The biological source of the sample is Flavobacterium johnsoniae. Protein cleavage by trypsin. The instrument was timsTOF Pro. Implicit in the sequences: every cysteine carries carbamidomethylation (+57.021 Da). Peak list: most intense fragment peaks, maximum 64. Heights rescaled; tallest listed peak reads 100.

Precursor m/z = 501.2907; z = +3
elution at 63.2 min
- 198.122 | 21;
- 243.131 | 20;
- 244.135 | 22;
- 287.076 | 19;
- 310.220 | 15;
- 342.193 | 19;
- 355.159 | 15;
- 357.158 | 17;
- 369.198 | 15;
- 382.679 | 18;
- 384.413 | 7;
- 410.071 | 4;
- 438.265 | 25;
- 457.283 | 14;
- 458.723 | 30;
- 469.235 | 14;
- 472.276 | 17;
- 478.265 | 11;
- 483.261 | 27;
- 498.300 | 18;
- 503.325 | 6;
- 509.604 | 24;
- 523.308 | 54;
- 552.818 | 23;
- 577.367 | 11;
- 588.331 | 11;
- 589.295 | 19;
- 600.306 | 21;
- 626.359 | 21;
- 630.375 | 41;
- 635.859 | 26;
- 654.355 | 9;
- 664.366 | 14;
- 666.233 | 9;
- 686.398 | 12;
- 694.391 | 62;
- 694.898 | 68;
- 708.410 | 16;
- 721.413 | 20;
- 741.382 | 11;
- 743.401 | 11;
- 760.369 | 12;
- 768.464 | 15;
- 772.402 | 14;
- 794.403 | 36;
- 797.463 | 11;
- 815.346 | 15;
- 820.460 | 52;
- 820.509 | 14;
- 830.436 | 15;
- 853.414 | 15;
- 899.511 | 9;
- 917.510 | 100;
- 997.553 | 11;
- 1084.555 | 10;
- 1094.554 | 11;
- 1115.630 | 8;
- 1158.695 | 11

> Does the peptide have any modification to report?
No modifications to list.

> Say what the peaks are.
- internal-ETLK, 472.276
- y9²⁺, 523.308
- y5, 577.367
- y11²⁺, 630.375
- y12²⁺, 694.898
- y7, 820.460
- y8-H2O, 899.511
- y8, 917.510
- y10, 1158.695

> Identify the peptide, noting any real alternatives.
IETLKPNEIGFLK [very high]

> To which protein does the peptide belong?
Peptidase family M1 (SAMN05444388_101750, A0A1M5H924), residues 123 to 135.

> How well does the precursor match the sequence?
m/z (calc) = 501.2923; error = -3.3 ppm.